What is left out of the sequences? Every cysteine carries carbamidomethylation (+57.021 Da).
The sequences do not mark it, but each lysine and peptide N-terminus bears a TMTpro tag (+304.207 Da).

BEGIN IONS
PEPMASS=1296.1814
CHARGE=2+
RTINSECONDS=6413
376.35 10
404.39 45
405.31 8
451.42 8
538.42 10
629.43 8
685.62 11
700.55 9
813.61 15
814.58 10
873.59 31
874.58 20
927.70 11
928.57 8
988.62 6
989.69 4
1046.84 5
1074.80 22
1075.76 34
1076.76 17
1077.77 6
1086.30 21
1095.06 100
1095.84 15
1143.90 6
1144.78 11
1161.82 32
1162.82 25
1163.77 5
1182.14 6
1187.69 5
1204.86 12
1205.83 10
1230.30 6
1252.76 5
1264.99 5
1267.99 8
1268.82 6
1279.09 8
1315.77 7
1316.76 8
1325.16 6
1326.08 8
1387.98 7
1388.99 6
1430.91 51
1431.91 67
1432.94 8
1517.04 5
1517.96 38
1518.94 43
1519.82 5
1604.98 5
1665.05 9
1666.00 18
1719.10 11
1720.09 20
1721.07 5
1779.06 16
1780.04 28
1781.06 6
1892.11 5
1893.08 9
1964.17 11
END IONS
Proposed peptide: VPQALNFSPEESDSTFSK
How sure: 99%
Chemical formula: C103[13C]14H181N23[15N]4O38
Precursor error: +2.7 ppm
Explained intensity: 59%
Bonds covered: 14 of 17
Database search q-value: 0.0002
Source protein: G2 and S phase-expressed protein 1 (GTSE1, Q9NYZ3)
Observed mass: 2590.348 Da
What each peak is: 376.35 = a(1); 404.39 = b(1); 405.31 = b(1) isotope; 451.42 = y(1); 538.42 = y(2); 629.43 = b(3); 685.62 = y(3); 700.55 = b(4); 813.61 = b(5); 873.59 = y(5); 874.58 = y(5) isotope; 927.70 = b(6); 988.62 = y(6); 989.69 = y(6) isotope; 1046.84 = a(7); 1074.80 = b(7); 1075.76 = y(7); 1076.76 = y(7) isotope; 1143.90 = b(8)-H2O; 1144.78 = b(8)-NH3; 1161.82 = b(8); 1162.82 = b(8) isotope; 1187.69 = y(8)-NH3; 1204.86 = y(8); 1205.83 = y(8) isotope; 1315.77 = y(9)-H2O; 1316.76 = y(9)-NH3; 1387.98 = b(10); 1388.99 = b(10) isotope; 1430.91 = y(10); 1517.04 = b(11); 1517.96 = y(11); 1518.94 = y(11) isotope; 1665.05 = y(12); 1719.10 = b(13); 1779.06 = y(13); 1892.11 = y(14)

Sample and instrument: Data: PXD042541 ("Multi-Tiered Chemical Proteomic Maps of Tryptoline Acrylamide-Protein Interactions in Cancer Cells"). Source species: Homo sapiens. Experimental condition: strain: Ramos; material: cells. enzyme=trypsin. Fragmented by CID. Expect fragment mass errors of up to 0.5 m/z.